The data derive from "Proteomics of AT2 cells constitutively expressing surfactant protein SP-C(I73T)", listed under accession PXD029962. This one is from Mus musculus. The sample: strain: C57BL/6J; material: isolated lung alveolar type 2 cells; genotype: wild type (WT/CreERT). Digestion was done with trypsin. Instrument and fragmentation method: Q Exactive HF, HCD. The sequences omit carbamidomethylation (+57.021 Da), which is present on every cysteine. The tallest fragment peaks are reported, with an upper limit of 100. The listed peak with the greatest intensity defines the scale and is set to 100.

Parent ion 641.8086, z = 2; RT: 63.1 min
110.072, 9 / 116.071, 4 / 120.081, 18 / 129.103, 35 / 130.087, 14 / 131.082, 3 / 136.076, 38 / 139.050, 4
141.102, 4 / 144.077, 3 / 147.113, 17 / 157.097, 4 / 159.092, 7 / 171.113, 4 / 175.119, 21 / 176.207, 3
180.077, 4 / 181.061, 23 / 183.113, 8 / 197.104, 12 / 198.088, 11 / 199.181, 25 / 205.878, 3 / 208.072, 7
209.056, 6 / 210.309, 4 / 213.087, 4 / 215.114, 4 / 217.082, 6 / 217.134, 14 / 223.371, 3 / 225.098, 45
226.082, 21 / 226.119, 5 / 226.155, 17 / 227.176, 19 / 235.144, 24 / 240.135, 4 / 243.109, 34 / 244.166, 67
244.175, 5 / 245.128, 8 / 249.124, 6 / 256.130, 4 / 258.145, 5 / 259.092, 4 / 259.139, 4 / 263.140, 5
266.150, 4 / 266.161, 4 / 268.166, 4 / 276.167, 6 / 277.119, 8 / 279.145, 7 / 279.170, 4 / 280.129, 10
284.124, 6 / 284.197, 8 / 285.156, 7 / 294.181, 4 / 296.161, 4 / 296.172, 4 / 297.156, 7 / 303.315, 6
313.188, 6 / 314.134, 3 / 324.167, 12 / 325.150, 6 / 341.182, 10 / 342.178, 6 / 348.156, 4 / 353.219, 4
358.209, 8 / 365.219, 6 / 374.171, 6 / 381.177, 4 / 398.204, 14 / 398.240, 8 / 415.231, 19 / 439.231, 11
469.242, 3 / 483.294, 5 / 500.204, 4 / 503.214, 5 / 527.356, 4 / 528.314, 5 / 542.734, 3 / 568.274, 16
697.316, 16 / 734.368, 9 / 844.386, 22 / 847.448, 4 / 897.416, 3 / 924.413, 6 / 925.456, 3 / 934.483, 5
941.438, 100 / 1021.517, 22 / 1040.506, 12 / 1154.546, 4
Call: QNVPFEEYTR, 99%
Mods: none; Elemental formula: C57H83N15O19; Monoisotopic mass: 1281.5990 Da; Explained intensity: 39%; Protein: Centrosomal protein of 83 kDa (Cep83, Q9D5R3); Protein positions: 596-605; Organism: Mus musculus
Fragment matches: 941.438 (y_7) | 225.098 (b_2-H2O) | 136.076 (imm(Y)) | 243.109 (b_2) | 844.386 (b_7) | 226.082 (b_2-NH3) | 175.119 (y_1) | 120.081 (imm(F)) | 568.274 (y_4) | 697.316 (y_5) | 324.167 (b_3-H2O) | 1040.506 (y_8) | 439.231 (b_4) | 325.150 (b_3-NH3) | 342.178 (b_3) | 276.167 (y_2) | 924.413 (y_7-NH3) | 374.171 (int. PFE) | 503.214 (int. PFEE) | 259.139 (y_2-NH3) | 1154.546 (y_9) | 215.114 (a_2)
Another precursor seems to contribute: YVSSLTEEISR (2+), giving 263.140 (b_2) | 734.368 (y_6) | 847.448 (y_7) | 934.483 (y_8) | 1021.517 (y_9)